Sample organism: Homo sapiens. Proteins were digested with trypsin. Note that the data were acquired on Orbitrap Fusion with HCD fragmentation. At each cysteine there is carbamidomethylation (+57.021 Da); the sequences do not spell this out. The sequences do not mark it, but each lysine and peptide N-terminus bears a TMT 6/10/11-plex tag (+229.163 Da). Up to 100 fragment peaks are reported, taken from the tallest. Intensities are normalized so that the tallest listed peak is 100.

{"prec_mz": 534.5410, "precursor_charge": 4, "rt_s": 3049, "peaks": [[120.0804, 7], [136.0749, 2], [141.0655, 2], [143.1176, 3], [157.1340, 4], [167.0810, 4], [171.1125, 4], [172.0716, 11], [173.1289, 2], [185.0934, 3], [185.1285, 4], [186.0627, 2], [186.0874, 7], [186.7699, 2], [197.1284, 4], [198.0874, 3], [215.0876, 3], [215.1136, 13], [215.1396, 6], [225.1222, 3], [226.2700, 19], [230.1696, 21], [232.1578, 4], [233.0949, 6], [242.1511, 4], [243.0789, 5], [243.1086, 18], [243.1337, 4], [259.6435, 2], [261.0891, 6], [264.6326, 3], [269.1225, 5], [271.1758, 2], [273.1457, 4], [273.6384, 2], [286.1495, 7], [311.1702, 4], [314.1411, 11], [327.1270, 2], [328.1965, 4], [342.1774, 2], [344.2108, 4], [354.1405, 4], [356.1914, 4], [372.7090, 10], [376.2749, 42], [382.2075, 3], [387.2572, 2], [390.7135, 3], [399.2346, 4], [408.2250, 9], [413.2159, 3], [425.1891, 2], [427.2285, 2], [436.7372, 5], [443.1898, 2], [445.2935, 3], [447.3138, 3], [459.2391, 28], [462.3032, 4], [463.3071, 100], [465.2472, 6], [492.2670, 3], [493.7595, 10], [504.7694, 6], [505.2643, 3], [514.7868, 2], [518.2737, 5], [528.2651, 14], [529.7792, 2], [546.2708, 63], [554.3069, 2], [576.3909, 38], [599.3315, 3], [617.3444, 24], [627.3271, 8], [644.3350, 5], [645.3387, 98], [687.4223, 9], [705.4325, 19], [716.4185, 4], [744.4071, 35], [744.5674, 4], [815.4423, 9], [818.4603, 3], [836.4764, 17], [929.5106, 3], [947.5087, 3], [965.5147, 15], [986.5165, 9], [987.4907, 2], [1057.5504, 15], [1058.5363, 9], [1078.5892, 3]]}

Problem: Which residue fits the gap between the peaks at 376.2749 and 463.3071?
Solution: Gap of 87.0322 observed, consistent with residue mass 87.0320 for serine (S).

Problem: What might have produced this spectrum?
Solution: NDSVVAGGGAIEMELSK (almost certain, 99%)

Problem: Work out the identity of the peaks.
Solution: {"376.2749": "y1", "463.3071": "y2", "232.1578": "y2^2", "576.3909": "y3", "705.4325": "y4", "836.4764": "y5", "965.5147": "y6", "1078.5892": "y7", "344.2108": "b1", "459.2391": "b2", "546.2708": "b3", "645.3387": "b4", "744.4071": "b5", "815.4423": "b6", "986.5165": "b9", "1057.5504": "b10", "445.2935": "y2-H2O", "687.4223": "y4-H2O", "818.4603": "y5-H2O", "947.5087": "y6-H2O", "528.2651": "b3-H2O", "627.3271": "b4-H2O", "518.2737": "a3", "617.3444": "a4", "143.1176": "internal-VA-CO", "157.1340": "internal-AI-CO", "171.1125": "internal-VA", "172.0716": "internal-GGG", "185.1285": "internal-AI", "186.0874": "internal-AGG", "215.1396": "internal-IE-CO", "225.1222": "internal-IE-H2O", "233.0949": "internal-EM-CO", "242.1511": "internal-GAI", "243.0789": "internal-EM-H2O", "243.1086": "internal-AGGG", "243.1337": "internal-IE", "261.0891": "internal-EM", "230.1696": "intact tag"}